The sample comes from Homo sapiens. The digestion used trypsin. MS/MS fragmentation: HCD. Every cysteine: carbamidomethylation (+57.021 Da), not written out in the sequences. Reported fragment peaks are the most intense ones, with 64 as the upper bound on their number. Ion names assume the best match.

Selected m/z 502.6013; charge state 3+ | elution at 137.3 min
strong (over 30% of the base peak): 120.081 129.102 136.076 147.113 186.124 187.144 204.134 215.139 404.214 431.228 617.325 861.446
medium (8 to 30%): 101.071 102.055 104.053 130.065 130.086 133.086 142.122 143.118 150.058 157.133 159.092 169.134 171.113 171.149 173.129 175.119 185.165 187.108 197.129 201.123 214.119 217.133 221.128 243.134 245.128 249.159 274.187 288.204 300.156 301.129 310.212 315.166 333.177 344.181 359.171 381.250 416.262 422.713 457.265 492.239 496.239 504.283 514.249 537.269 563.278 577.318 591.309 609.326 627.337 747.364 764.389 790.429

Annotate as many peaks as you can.
147.113 y1; 204.134 y2; 333.177 y3; 404.214 y4; 617.325 y6; 764.389 y7; 861.446 y8; 431.228 y8^2; 215.139 b2; 457.265 b4; 129.102 y1-H2O; 130.086 y1-NH3; 186.124 y2-H2O; 187.108 y2-NH3; 315.166 y3-H2O; 747.364 y7-NH3; 422.713 y8-NH3^2; 197.129 b2-H2O; 310.212 b3-H2O; 627.337 b6-H2O; 187.144 a2; 143.118 int VA-CO; 171.113 int VA; 214.119 int NV; 217.133 int PF-CO; 243.134 int IE; 245.128 int PF; 300.156 int VAE; 344.181 int TIE; 359.171 int PFN; 102.055 immonium E; 120.081 immonium F

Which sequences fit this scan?
1) LTIESTPFNVAEGK	0.99

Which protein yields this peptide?
Cell adhesion molecule CEACAM5 (CEACAM5, P06731), residues 36 to 49 (not unique: other genes encoding it, 1).

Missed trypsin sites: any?
Count: 0.

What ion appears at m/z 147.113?
The signal at m/z 147.113 corresponds to y1, namely the last residue (K), charge 1+.